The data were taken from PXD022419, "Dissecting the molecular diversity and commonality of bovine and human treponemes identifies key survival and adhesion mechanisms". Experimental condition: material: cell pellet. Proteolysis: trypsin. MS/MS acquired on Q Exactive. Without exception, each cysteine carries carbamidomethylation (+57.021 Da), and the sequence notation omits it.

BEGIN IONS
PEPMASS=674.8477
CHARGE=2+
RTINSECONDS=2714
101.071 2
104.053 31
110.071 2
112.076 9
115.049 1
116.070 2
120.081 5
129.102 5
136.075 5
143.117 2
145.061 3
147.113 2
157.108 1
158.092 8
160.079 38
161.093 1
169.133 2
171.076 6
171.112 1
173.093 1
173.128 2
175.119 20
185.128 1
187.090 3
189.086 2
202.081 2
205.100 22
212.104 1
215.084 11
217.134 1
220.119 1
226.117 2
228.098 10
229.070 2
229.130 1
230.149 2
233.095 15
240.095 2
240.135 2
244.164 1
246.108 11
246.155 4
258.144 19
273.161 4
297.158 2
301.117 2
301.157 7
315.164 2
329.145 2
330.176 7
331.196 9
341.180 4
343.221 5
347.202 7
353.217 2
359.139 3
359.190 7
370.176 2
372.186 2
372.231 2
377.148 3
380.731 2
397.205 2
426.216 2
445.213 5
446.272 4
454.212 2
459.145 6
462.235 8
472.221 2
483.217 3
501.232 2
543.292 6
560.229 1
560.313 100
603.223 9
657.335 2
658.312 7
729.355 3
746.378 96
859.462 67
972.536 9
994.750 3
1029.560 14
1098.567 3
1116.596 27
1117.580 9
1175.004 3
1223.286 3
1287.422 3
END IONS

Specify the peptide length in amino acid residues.
It contains 13 residues.

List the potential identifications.
MTSGLLAN(deam)NVTAR [98%]

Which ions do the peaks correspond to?
| m/z | ion |
|---|---|
| 104.053 | imm(M) |
| 143.117 | int. GL-CO |
| 145.061 | int. SG |
| 157.108 | y(1)-H2O |
| 158.092 | y(1)-NH3 |
| 161.093 | int. TS-CO |
| 171.076 | int. TS-H2O |
| 171.112 | int. GL |
| 173.093 | int. TA |
| 175.119 | y(1) |
| 185.128 | int. LA |
| 189.086 | int. TS |
| 205.100 | a(2) |
| 215.084 | b(2)-H2O |
| 228.098 | int. TSG-H2O |
| 229.130 | y(2)-NH3 |
| 233.095 | b(2) |
| 240.135 | int. SGL-H2O |
| 246.108 | int. TSG |
| 246.155 | y(2) |
| 258.144 | int. SGL |
| 315.164 | int. NVT |
| 329.145 | int. N(deam)NV |
| 330.176 | y(3)-NH3 |
| 347.202 | y(3) |
| 359.139 | b(4)-H2O |
| 359.190 | int. TSGL |
| 377.148 | b(4) |
| 446.272 | y(4) |
| 472.221 | b(5)-H2O |
| 543.292 | y(5)-NH3 |
| 560.313 | y(5) |
| 657.335 | y(6)-H2O |
| 658.312 | y(6)-NH3 |
| 729.355 | y(7)-NH3 |
| 746.378 | y(7) |
| 859.462 | y(8) |
| 972.536 | y(9) |
| 1029.560 | y(10) |
| 1116.596 | y(11) |

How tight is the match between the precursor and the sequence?
Theory gives m/z 674.8481; the error is then -0.6 ppm.

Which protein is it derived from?
Outer membrane protein beta-barrel domain-containing protein (HMPREF9195_01888, A0AA87NTM2, Treponema medium), residues 226 to 238.

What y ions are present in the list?
y1, y2, y3, y4, y5, y7, y8, y9, y10 and y11.